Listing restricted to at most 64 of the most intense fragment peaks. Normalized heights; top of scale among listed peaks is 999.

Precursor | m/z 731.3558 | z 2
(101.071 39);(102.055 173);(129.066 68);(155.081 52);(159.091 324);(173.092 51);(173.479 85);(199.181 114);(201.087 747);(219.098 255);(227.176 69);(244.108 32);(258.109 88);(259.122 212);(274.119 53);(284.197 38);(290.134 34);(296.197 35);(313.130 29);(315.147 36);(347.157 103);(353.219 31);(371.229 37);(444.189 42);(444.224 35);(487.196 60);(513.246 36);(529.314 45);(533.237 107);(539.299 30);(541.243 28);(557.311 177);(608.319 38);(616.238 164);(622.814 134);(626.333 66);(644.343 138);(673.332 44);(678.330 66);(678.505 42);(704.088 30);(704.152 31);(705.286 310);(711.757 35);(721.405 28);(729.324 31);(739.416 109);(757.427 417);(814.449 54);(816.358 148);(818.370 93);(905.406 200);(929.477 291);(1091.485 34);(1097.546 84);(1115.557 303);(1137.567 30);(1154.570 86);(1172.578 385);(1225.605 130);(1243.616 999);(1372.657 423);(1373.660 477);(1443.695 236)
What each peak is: 219.098 y2 +EA, 290.134 y3 +A, 347.157 y4 +G, 533.237 y5 +W, 705.286 y7 +GD, 818.370 y8 +L, 905.406 y9 +S, 1091.485 y10 +W, 227.176 b2 +LL, 284.197 b3 +G, 371.229 b4 +S, 557.311 b5 +W, 644.343 b6 +S, 757.427 b7 +L, 814.449 b8 +G, 929.477 b9 +D, 1115.557 b10 +W, 1172.578 b11 +G, 1243.616 b12 +A, 1372.657 b13 +E, 201.087 y2-H2O, 353.219 b4-H2O, 539.299 b5-H2O, 626.333 b6-H2O, 739.416 b7-H2O, 1097.546 b10-H2O, 1154.570 b11-H2O, 1225.605 b12-H2O, 199.181 a2, 529.314 a5, 101.071 int GA-CO, 129.066 int GA, 244.108 int WG, 258.109 int GAE, 274.119 int SW, 315.147 int WGA, 444.189 int WGAE, 444.224 int LGSW, 102.055 Imm-E, 159.091 Imm-W, 1373.660 b13 iso1
Peptide call: LLGSWSLGDWGAEA
Conf.: 0.99
Not ruled out: none
Modifications: none
Chemical formula: C67H96N16O21
Theoretical neutral mass: 1460.6936 Da
Precursor mass error: +2.4 ppm
Intensity explained: 82%
Cleavages seen: 12 of 13
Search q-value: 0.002
Protein's organism: Homo sapiens
Stretches of unproven order: none

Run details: This one is from Homo sapiens. Sample details: run type: fraction series; strain: SK-N-MC expressing HLA-A*02:01; material: cells; health: Ewing sarcoma; treatment: untreated; extract: HLA class I peptides (bb7.2 immunoprecipitation); fraction: 10. Enzyme: none (no digestion step). The data come from Orbitrap Fusion.